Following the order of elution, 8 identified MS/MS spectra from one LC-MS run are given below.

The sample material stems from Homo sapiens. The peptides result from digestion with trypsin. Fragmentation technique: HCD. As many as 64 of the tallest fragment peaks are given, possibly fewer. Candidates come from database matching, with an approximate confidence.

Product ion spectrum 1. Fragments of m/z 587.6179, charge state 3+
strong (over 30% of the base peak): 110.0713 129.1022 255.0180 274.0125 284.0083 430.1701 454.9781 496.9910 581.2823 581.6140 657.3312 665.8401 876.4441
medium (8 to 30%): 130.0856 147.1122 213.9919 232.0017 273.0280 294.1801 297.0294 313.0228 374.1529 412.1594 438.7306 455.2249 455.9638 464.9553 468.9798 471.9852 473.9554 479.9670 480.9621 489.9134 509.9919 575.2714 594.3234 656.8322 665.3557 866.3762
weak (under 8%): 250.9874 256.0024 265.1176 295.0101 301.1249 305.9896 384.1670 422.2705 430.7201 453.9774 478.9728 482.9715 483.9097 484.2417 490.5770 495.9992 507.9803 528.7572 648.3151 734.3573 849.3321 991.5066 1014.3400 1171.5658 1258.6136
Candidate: EYHPDKNPNAGDKFK selected as M+1
Certainty: very likely
Peaks accounted for:
147.1122,y1
294.1801,y2
422.2705,y3
594.3234,y5
665.3557,y6
876.4441,y8
438.7306,y8²⁺
665.8401,y12²⁺
734.3573,y13²⁺
489.9134,y13³⁺
430.1701,b3
129.1022,y1-H2O
130.0856,y1-NH3
656.8322,y12-H2O²⁺
657.3312,y12-NH3²⁺
412.1594,b3-H2O
866.3762,b7-H2O
265.1176,a2
581.2823,p-H2O³⁺
581.6140,p-NH3³⁺
455.2249,int. PDKN
110.0713,immonium H

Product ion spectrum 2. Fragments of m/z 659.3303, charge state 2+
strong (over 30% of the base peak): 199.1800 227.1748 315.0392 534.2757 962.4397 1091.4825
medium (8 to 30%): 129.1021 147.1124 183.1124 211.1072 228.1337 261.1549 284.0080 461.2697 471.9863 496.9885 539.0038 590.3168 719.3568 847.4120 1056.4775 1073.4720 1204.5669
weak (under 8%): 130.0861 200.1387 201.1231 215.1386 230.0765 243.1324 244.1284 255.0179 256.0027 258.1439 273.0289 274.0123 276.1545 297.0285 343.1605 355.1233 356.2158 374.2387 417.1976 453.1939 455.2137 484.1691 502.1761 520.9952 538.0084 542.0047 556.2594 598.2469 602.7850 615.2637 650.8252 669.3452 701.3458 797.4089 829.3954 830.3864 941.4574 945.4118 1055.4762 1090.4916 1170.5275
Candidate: IIEDQQ(+0.98)ESLNK
Certainty: near certain
Peaks accounted for:
147.1124,y1
261.1549,y2
374.2387,y3
461.2697,y4
590.3168,y5
719.3568,y6
847.4120,y7
962.4397,y8
1091.4825,y9
1204.5669,y10
602.7850,y10²⁺
227.1748,b2
356.2158,b3
129.1021,y1-H2O
130.0861,y1-NH3
244.1284,y2-NH3
701.3458,y6-H2O
829.3954,y7-H2O
830.3864,y7-NH3
945.4118,y8-NH3
1073.4720,y9-H2O
199.1800,a2
183.1124,int. SL-H2O
200.1387,int. LN-CO
201.1231,int. SL
215.1386,int. IE-CO
228.1337,int. LN
243.1324,int. IE
502.1761,int. EDQQ(+0.98)

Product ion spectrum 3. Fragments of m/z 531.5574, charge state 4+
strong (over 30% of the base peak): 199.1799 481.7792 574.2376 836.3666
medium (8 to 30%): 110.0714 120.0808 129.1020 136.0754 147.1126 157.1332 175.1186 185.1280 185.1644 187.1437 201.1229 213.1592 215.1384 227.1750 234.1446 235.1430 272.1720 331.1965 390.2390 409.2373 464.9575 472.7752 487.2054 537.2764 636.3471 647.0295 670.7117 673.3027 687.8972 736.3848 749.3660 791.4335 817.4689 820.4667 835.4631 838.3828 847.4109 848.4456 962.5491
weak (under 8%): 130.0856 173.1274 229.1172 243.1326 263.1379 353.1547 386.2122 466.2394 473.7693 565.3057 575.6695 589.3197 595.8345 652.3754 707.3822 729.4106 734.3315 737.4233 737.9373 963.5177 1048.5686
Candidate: LASQHLVAILDPPRAGLHSK
Certainty: near certain
Peaks accounted for:
147.1126,y1
234.1446,y2
962.5491,y9
481.7792,y9²⁺
595.8345,y11²⁺
652.3754,y12²⁺
687.8972,y13²⁺
737.4233,y14²⁺
647.0295,y18³⁺
670.7117,y19³⁺
185.1280,b2
537.2764,b5
820.4667,b8
129.1020,y1-H2O
130.0856,y1-NH3
472.7752,y9-H2O²⁺
157.1332,a2
353.1547,int. SQH
466.2394,int. SQHL
110.0714,immonium H

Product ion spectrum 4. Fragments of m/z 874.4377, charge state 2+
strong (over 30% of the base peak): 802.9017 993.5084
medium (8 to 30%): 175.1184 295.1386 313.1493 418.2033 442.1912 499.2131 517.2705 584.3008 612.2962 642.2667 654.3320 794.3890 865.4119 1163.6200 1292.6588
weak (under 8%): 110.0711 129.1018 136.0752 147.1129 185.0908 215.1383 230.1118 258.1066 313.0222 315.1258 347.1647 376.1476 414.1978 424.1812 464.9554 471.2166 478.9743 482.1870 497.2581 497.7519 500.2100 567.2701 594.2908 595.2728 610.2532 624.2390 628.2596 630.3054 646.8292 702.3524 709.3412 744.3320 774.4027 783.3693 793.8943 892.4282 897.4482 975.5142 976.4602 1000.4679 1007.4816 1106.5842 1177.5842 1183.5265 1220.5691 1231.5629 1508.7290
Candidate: (+42.01)-TPSQEGLPLEHVAGDR
Certainty: very likely
Peaks accounted for:
175.1184,y1
347.1647,y3
418.2033,y4
517.2705,y5
654.3320,y6
783.3693,y7
993.5084,y9
497.2581,y9²⁺
1106.5842,y10
1163.6200,y11
1292.6588,y12
646.8292,y12²⁺
802.9017,y15²⁺
642.2667,b6
975.5142,y9-H2O
702.3524,y13-NH3²⁺
793.8943,y15-H2O²⁺
794.3890,y15-NH3²⁺
865.4119,p-H2O²⁺
185.0908,int. PS
230.1118,int. QE-CO
258.1066,int. QE
295.1386,int. PSQ-H2O
313.1493,int. PSQ
442.1912,int. PSQE
499.2131,int. PSQEG
612.2962,int. PSQEGL
110.0711,immonium H

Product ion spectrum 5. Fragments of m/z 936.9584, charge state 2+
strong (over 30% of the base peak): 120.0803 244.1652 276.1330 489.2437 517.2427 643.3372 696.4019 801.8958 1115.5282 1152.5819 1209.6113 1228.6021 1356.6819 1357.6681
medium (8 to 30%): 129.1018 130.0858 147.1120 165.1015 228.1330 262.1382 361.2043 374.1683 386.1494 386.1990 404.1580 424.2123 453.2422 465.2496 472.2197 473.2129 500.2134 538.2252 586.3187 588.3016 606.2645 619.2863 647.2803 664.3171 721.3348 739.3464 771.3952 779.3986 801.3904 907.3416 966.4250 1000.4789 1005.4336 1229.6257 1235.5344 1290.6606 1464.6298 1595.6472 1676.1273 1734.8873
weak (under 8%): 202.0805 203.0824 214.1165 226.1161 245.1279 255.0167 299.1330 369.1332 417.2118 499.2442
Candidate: VGNPFELDTQQGPQVDK selected as M+1
Certainty: very likely
Peaks accounted for:
147.1120,y1
262.1382,y2
361.2043,y3
586.3187,y5
643.3372,y6
771.3952,y7
1115.5282,y10
1228.6021,y11
801.3904,y14²⁺
130.0858,y1-NH3
129.1018,a2
374.1683,int. PFE
120.0803,immonium F
801.8958,y14²⁺ isotope

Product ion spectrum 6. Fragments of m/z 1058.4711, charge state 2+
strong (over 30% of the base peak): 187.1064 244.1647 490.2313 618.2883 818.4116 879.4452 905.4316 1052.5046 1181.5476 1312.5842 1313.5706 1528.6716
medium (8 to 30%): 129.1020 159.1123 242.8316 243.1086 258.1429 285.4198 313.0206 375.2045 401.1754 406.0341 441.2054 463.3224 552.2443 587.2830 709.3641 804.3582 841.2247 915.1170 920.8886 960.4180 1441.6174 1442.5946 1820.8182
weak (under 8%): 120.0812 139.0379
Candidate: SVASNQSEMEFSSLQDMPK selected as M+1
Certainty: very likely
Peaks accounted for:
244.1647,y2
375.2045,y3
490.2313,y4
618.2883,y5
818.4116,y7
905.4316,y8
1052.5046,y9
1181.5476,y10
1312.5842,y11
1441.6174,y12
1528.6716,y13
187.1064,b2
258.1429,b3
587.2830,b6
129.1020,y1-H2O
920.8886,y16-NH3²⁺
441.2054,b5-H2O
159.1123,a2
243.1086,int. NQ
401.1754,int. ASNQ
120.0812,immonium F

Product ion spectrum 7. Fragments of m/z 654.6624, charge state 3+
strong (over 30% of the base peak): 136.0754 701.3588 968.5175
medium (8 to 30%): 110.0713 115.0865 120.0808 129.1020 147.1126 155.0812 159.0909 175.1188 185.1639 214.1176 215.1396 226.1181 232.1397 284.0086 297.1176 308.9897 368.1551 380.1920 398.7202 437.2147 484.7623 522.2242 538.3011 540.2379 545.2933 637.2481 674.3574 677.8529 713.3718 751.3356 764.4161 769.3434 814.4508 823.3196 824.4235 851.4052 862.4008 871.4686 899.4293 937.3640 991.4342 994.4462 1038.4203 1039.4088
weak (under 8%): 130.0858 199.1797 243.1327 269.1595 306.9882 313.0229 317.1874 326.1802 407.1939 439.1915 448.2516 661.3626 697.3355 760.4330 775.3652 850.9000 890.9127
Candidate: EGAGAATGPGPQPGLYSYIR
Certainty: very likely
Peaks accounted for:
175.1188,y1
538.3011,y4
701.3588,y5
814.4508,y6
871.4686,y7
968.5175,y8
484.7623,y8²⁺
674.3574,y12²⁺
824.4235,y16²⁺
769.3434,b10
994.4462,b12
398.7202,y6-H2O²⁺
297.1176,b4-H2O
368.1551,b5-H2O
439.1915,b6-H2O
540.2379,b7-H2O
751.3356,b10-H2O
155.0812,int. GP
226.1181,int. PQ
380.1920,int. PGPQ
136.0754,immonium Y

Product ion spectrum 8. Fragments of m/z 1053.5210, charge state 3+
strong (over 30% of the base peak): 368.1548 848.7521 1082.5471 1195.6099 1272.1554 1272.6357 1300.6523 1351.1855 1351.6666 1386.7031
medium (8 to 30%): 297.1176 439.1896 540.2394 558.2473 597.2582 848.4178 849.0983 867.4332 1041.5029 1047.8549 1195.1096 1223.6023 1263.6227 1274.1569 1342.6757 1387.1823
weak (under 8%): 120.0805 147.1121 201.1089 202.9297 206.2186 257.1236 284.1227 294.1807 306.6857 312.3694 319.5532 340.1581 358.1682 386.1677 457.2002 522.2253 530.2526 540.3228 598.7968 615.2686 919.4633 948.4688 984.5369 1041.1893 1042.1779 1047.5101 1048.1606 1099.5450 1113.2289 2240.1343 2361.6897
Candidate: EGAGAATGPGPQPGLYSYIRDDLFTSEIFK selected as M+1
Certainty: very likely
Peaks accounted for:
147.1121,y1
294.1807,y2
984.5369,y8
1099.5450,y9
867.4332,y14²⁺
1082.5471,y18²⁺
1195.1096,y20²⁺
1223.6023,y21²⁺
1272.1554,y22²⁺
1300.6523,y23²⁺
1351.1855,y24²⁺
1386.7031,y25²⁺
386.1677,b5
457.2002,b6
558.2473,b7
615.2686,b8
598.7968,y10-H2O²⁺
1263.6227,y22-NH3²⁺
1342.6757,y24-NH3²⁺
297.1176,b4-H2O
368.1548,b5-H2O
439.1896,b6-H2O
540.2394,b7-H2O
597.2582,b8-H2O
358.1682,a5
530.2526,a7
1047.5101,p-NH3³⁺
257.1236,int. GAGA
120.0805,immonium F
1195.6099,y20²⁺ isotope